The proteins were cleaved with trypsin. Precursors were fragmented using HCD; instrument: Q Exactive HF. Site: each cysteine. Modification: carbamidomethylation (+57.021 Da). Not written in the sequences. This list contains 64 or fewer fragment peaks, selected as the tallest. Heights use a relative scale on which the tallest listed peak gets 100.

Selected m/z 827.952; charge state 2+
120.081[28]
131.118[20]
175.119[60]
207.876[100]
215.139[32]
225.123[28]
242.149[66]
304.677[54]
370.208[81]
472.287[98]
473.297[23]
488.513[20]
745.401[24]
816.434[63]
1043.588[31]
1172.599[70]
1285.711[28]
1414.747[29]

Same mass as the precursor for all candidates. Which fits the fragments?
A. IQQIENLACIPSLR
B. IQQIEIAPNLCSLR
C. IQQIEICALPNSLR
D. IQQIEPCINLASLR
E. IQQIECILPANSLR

The peptide is IQQIENLACIPSLR (A).

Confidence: 99%
Peak identities: {"175.119": "y1", "225.123": "b2-NH3", "242.149": "b2", "370.208": "b3", "472.287": "y4", "745.401": "y6", "816.434": "y7", "1172.599": "y10"}